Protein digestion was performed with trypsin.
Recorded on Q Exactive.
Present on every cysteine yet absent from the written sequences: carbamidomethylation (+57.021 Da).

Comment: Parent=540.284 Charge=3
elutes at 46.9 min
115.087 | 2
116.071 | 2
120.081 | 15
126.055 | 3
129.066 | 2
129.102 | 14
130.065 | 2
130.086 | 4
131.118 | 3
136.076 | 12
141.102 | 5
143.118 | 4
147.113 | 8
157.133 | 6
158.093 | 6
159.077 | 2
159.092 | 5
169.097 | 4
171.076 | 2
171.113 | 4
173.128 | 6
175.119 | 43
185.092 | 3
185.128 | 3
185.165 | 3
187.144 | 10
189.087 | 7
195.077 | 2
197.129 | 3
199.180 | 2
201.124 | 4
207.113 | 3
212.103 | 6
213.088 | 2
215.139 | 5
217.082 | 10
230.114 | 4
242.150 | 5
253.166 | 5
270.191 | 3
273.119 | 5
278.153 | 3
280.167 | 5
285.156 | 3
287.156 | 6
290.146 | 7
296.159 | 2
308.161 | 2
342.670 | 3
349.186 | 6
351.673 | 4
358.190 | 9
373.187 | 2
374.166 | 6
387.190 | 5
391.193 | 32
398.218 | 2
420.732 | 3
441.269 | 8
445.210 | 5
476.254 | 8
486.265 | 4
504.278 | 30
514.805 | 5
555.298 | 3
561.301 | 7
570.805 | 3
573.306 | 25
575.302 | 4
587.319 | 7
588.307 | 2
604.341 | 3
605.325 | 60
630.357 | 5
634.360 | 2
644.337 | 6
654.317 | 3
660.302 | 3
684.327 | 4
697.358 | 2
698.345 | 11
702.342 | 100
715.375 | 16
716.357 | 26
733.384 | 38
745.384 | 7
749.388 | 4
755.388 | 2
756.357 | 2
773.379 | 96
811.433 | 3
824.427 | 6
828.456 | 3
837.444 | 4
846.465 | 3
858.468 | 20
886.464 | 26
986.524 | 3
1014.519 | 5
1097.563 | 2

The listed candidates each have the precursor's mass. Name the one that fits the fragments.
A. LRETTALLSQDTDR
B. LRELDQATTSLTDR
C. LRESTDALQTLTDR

Choose C, LRESTDALQTLTDR.

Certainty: 99%
Identified fragments: y1 = 175.119; y2 = 290.146; y3 = 391.193; y4 = 504.278; y5 = 605.325; y6 = 733.384; y7 = 846.465; b2 = 270.191; b4 = 486.265; b5 = 587.319; b6 = 702.342; b6²⁺ = 351.673; b7 = 773.379; b7²⁺ = 387.190; b8 = 886.464; b9 = 1014.519; y1-NH3 = 158.093; y2-NH3 = 273.119; y3-H2O = 373.187; y3-NH3 = 374.166; y6-H2O = 715.375; y6-NH3 = 716.357; y6-H2O²⁺ = 358.190; y7-H2O = 828.456; b2-NH3 = 253.166; b5-H2O²⁺ = 285.156; b6-H2O = 684.327; b6-H2O²⁺ = 342.670; b7-NH3 = 756.357; b10-H2O = 1097.563; a7 = 745.384; a8 = 858.468; a9 = 986.524; int AL-CO = 157.133; int ST-H2O = 171.076; int AL = 185.128; int TL-CO = 187.144; int ST = 189.087; int TL-H2O = 197.129; int QT-H2O = 212.103; int TL = 215.139; int ES = 217.082; int QT = 230.114; int LQ = 242.150